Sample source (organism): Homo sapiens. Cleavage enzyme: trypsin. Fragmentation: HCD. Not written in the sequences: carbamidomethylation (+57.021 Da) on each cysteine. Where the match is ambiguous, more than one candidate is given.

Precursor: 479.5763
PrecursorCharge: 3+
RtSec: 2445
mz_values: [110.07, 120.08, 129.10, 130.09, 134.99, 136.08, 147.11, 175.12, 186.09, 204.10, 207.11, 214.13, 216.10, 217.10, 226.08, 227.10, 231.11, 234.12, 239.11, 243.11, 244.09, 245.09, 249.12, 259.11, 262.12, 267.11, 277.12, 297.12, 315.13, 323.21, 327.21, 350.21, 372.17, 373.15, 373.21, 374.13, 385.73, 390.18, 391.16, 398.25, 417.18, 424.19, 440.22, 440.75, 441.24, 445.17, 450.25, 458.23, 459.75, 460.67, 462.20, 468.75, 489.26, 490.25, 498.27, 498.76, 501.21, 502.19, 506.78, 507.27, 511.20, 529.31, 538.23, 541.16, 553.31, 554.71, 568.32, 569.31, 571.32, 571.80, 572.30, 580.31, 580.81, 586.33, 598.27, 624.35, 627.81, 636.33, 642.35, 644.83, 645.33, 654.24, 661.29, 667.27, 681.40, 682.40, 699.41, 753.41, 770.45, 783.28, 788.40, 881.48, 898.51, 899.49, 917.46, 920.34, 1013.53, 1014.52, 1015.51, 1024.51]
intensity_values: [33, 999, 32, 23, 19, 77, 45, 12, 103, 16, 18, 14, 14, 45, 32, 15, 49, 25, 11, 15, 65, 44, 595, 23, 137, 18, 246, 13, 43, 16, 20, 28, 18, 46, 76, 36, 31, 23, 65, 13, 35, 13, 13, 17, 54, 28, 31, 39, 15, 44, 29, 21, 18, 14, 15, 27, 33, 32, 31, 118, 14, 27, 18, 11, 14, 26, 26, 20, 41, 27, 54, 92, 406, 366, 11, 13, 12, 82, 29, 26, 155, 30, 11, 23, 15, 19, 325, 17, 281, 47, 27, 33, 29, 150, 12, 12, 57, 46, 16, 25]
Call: FEFNQ[Deamidated]ALGRPEK
How sure: secure
Mods: deamidation on Q5
Chemical formula: C65H97N17O20
Calculated mass: 1435.7096 Da
Share of listed intensity explained: 76%
Backbone bonds with an ion: 10 of 11
Protein's organism: Homo sapiens
Neutral mass: 1435.707 Da
Order not shown by the fragments: P10-E11
Peak annotations: 120.08 is immonium F; 129.10 is y1-H2O; 130.09 is y1-NH3; 147.11 is y1; 214.13 is int. GR; 216.10 is int. NQ[Deamidated]-CO; 227.10 is int. PE; 234.12 is int. FN-CO; 244.09 is int. NQ[Deamidated]; 249.12 is a2; 259.11 is b2-H2O; 262.12 is int. FN; 277.12 is b2; 315.13 is int. NQ[Deamidated]A; 327.21 is int. LGR; 350.21 is y6(2+); 373.15 is int. EFN-H2O; 373.21 is y3; 385.73 is y7(2+); 391.16 is int. EFN; 398.25 is int. ALGR; 424.19 is b3; 440.22 is int. GRPE; 441.24 is y8-H2O(2+); 450.25 is y8(2+); 462.20 is int. FNQ[Deamidated]A; 498.27 is y9-H2O(2+); 498.76 is y9-NH3(2+); 507.27 is y9(2+); 529.31 is y4; 538.23 is b4; 568.32 is y5-H2O; 571.80 is y10-H2O(2+); 572.30 is y10-NH3(2+); 580.81 is y10(2+); 586.33 is y5; 636.33 is y11-H2O(2+); 645.33 is y11(2+); 667.27 is b5; 681.40 is y6-H2O; 699.41 is y6; 770.45 is y7; 881.48 is y8-H2O; 899.49 is y8; 1013.53 is y9